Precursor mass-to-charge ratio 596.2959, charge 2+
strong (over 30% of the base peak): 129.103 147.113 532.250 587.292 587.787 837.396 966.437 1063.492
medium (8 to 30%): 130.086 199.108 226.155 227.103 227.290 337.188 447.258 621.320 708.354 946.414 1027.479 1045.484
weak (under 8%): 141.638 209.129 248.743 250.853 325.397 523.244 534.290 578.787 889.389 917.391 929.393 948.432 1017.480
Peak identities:
147.113	y1 +K
447.258	y5
534.290	y6 +S
621.320	y7 +S
708.354	y8 +S
837.396	y9 +E
966.437	y10 +E
1063.492	y11 +P
532.250	y11 2+
226.155	b2 +KP
889.389	b9
946.414	b10 +G
1045.484	b11 +V
523.244	b11 2+
129.103	y1-H2O
130.086	y1-NH3
948.432	y10-H2O
209.129	b2-NH3
337.188	b3-H2O
929.393	b10-NH3
1027.479	b11-H2O
1017.480	a11
587.292	parent-H2O 2+
587.787	parent-NH3 2+
199.108	internal-PE-CO
227.103	internal-PE
Best match: KPEESSSGSGVK, near certain
PTMs: none; Molecular formula: C48H82N14O21; Mass error: -0.5 ppm; Backbone bonds with an ion: 10 of 11; Precursor neutral mass: 1190.577 Da; Order not shown by the fragments: G8-S9

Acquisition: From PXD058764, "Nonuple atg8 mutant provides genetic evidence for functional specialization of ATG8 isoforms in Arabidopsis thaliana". This one is from Arabidopsis thaliana. Conditions of this sample: strain: Col-0; material: seedlings, 7-day-old; extract: streptavidin pull-down of biotinylated proteins, on-bead trypsin digest. Enzymatic digestion was performed using trypsin. Note that the data were acquired on Orbitrap Exploris 480 with HCD fragmentation.